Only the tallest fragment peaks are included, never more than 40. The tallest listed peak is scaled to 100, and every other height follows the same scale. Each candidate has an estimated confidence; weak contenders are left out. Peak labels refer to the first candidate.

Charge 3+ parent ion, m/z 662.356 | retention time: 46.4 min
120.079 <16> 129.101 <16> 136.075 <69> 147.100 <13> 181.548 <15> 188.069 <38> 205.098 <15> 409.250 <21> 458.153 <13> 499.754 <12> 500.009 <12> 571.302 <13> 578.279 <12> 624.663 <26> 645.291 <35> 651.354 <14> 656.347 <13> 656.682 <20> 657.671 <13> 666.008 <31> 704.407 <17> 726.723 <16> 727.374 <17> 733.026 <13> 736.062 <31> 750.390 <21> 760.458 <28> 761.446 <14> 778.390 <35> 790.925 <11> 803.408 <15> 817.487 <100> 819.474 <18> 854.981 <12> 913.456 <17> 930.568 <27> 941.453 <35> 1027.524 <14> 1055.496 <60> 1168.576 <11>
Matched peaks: 760.458: y7, 817.487: y8, 409.250: y8^2, 930.568: y9, 704.407: y13^2, 578.279: b6, 778.390: b8, 941.453: b9, 1055.496: b10, 1168.576: b11, 750.390: a8, 913.456: a9, 656.347: p-18^3, 656.682: p-17^3, 136.075: imm Y
Hits:
* GGYGSRSLYNLGGSKRISI, probable
Modifications: none
Monoisotopic mass: 1984.0490 Da
Cleavages seen: 6 of 18
Protein: Keratin, type II cytoskeletal 5 (KRT5, P13647)
Measured neutral mass: 1984.046 Da
Order taken from the database: G1-R6, S7-L8, G13-I19

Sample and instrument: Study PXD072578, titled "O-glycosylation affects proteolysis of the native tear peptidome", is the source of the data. In terms of species, the sample is from Homo sapiens. Endogenous (native) tear fluid peptides were profiled to characterise circulating O-glycopeptides and how O-glycan proximity affects proteolytic cleavage. Tear fluid from two individual donors and one pooled sample was analysed label-free without enzymatic digestion. The sample: material: tear fluid; extract: endogenous peptides (10 kDa filtrate). Note that the peptides were measured with no protease digestion. The peptide ions were fragmented by HCD; the mass spectrometer was Orbitrap Eclipse.